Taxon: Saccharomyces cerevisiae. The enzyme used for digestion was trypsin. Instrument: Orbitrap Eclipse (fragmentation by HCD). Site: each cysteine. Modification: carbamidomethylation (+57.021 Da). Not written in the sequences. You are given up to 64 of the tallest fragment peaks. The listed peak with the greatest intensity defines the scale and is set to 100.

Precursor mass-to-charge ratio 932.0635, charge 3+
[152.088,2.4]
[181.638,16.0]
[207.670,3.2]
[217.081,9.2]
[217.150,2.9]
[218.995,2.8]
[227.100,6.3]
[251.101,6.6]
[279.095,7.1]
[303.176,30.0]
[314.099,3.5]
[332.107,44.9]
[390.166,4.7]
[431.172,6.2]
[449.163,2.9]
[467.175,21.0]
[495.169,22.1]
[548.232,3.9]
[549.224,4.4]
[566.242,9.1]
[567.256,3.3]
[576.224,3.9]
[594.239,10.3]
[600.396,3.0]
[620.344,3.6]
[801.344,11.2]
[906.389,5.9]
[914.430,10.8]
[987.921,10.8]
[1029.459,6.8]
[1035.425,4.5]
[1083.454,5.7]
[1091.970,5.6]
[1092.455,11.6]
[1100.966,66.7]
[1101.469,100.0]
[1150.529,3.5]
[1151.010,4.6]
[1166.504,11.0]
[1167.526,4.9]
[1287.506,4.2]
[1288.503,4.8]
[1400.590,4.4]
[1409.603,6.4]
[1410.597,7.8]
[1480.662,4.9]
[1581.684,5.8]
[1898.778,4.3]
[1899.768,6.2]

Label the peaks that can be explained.
y2 +QR at 303.176, y6 at 801.344, y7 +L at 914.430, y8 +D at 1029.459, y11 +NEH at 1409.603, y13 +TA at 1581.684, y15(2+) +TE at 906.389, y16(2+) +Y at 987.921, y18(2+) +PE at 1100.966, b2 +TD at 217.081, b3 +D at 332.107, b4 +Y at 495.169, b5 +V at 594.239, y18-18(2+) at 1091.970, y18-17(2+) at 1092.455, b3-18 at 314.099, b5-18 at 576.224, a4 at 467.175, a5 at 566.242, internal-PE at 227.100, internal-DY-28 at 251.101, internal-DY at 279.095, internal-PEY at 390.166, y18(2+) iso1 at 1101.469, y11 iso1 at 1410.597

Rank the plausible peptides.
  TDDYVPEYTETANEHDLGYYDQR (confident, 99%)

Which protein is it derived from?
Protein RCR1 (RCR1, P38212), residues 100 to 122.

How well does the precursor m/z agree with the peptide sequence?
The deviation from the calculated m/z of 932.0632 is +0.3 ppm.

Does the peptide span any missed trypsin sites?
None.